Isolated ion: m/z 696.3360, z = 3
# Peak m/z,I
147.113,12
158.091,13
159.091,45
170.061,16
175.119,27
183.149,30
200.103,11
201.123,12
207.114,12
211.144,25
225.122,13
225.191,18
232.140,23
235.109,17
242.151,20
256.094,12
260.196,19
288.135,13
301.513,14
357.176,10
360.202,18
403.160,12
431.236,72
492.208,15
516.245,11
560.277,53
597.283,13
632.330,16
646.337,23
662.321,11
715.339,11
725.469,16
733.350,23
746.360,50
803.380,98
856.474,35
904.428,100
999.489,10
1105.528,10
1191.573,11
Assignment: IQDASFAYSSLTGWEAQGR, probability 0.99
Modified residues: none; Bonds covered: 13 of 18; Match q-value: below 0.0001; Order not fixed by the main ion series: I1-Q2, A4-F6, S9-L11
Fragment annotation:
158.091 → y1-NH3
159.091 → W immonium
175.119 → y1
200.103 → internal AQ
201.123 → internal SL
207.114 → internal SF-CO
225.122 → b2-NH3
232.140 → y2
235.109 → internal SF
242.151 → b2
357.176 → b3
360.202 → y3
431.236 → y4
560.277 → y5
662.321 → b6
715.339 → b7-H2O
733.350 → b7
746.360 → y6
803.380 → y7
904.428 → y8
999.489 → y9-H2O
1191.573 → y11

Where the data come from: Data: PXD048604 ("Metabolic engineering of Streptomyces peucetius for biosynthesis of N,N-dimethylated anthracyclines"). The sample was prepared from Streptomyces peucetius subsp. caesius. Proteolytic enzyme: trypsin. The instrument was Q Exactive HF, and the fragmentation method was HCD.